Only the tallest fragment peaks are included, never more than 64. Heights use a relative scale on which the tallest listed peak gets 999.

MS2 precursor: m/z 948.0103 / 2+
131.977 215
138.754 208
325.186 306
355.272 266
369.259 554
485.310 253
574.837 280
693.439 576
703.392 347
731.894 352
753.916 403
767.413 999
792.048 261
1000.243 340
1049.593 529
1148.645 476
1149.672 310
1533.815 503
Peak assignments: b3 at 369.259, b6 at 693.439, b9 at 1049.593, b10 at 1148.645, b10^2 at 574.837, b12^2 at 703.392, b13^2 at 731.894, b14 at 1533.815, b14^2 at 767.413, LPN internal at 325.186
Assignment: RVLPNLPC(cam)VVQEGAIVM (confidence 0.90)
Elemental formula: C83H143N23O23S2 | Calculated mass: 1894.0169 Da | Mass error: -5.7 ppm | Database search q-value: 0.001

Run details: The peptides result from digestion with chymotrypsin. The peptide ions were fragmented by HCD; the mass spectrometer was Q Exactive.